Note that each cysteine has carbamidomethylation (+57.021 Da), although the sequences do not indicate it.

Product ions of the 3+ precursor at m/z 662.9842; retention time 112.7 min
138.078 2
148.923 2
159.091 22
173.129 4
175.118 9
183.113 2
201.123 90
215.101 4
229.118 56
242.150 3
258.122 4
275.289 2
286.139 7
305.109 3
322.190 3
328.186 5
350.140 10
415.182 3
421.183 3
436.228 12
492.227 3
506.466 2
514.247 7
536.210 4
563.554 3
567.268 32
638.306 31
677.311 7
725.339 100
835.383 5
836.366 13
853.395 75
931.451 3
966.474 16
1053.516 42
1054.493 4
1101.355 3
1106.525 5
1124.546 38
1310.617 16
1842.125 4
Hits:
  DLVDAYWASLQSAMNFR 99%
Chemical formula: C89H131N23O27S
Mass error: +0.1 ppm
Cleavages seen: 14 of 16
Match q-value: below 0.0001
From protein: Carbamoyl phosphate synthase arginine-specific large chain, mitochondrial (SMACR_04331, A0A8S9A1H8)
Neutral mass: 1985.931 Da
Order taken from the database: D1-L2, D4-A5
Peak annotations:
159.091,imm W
175.118,y1
201.123,a2
215.101,int VD
229.118,b2
242.150,int LQ
258.122,int WA
286.139,int VDA
322.190,y2
328.186,b3
421.183,int AYW
436.228,y3
514.247,b5
536.210,int DAYW
567.268,y4
638.306,y5
677.311,b6
725.339,y6
835.383,y7-H2O
836.366,y7-NH3
853.395,y7
966.474,y8
1053.516,y9
1106.525,y10-H2O
1124.546,y10
1310.617,y11

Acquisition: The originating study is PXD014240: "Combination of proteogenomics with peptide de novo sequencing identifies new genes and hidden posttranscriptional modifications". Species of origin: Sordaria macrospora. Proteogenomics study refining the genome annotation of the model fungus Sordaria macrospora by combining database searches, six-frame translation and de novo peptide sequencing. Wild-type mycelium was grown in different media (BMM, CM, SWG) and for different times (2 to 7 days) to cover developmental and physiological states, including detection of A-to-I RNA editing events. Recorded for this sample: strain: R19027 (wild type); genotype: wild type; genome: PRJNA391581; material: mycelium; time: 7 days; medium: BMM liquid medium; method: trypsin digestion, pH 8. Proteins were digested with trypsin.